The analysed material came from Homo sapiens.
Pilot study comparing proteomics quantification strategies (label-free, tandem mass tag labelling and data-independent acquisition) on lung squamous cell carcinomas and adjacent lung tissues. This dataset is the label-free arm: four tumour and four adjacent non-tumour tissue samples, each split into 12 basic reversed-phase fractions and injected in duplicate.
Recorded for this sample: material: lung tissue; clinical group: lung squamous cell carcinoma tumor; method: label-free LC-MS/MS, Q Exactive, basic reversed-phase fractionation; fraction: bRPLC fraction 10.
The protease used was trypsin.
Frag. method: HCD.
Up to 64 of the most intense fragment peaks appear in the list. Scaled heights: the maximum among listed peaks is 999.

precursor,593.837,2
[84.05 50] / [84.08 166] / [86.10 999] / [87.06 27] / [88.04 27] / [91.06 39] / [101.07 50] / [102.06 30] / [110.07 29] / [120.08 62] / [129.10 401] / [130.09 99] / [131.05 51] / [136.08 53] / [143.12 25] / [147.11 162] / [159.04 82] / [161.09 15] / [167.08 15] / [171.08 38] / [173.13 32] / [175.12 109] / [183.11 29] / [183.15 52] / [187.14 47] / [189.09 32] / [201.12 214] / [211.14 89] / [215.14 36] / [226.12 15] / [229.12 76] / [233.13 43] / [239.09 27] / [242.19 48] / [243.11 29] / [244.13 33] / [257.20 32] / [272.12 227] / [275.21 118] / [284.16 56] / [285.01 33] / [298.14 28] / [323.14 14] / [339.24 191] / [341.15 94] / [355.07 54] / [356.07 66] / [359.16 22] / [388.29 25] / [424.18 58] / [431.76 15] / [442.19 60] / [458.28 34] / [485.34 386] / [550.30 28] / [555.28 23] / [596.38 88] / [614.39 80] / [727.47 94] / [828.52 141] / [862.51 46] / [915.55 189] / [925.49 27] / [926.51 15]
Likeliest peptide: [+43.0058]-DLSTIEPLKK (0.50); [+43.0058]-DISTLEPLKK (0.50)
I/L variants: identical fragment masses.
Labelled peaks, taking the likeliest candidate:
m/z 84.05: imm E-18
m/z 84.08: imm K-17
m/z 86.10: imm L/I
m/z 88.04: imm D
m/z 102.06: imm E
m/z 129.10: y1-18
m/z 130.09: y1-17
m/z 131.05: a1
m/z 147.11: y1
m/z 159.04: b1
m/z 161.09: internal ST-28
m/z 171.08: internal ST-18
m/z 173.13: internal LS-28
m/z 183.11: internal LS-18
m/z 183.15: internal PL-28
m/z 187.14: internal TI-28
m/z 189.09: internal ST
m/z 201.12: internal LS
m/z 211.14: internal PL
m/z 215.14: internal TI
m/z 242.19: internal LK
m/z 244.13: a2
m/z 257.20: y2-18
m/z 272.12: b2
m/z 275.21: y2
m/z 339.24: internal PLK
m/z 341.15: b3-18
m/z 359.16: b3
m/z 388.29: y3
m/z 442.19: b4-18
m/z 458.28: y8^2
m/z 485.34: y4
m/z 555.28: b5-18
m/z 596.38: y5-18
m/z 614.39: y5
m/z 727.47: y6
m/z 828.52: y7
m/z 915.55: y8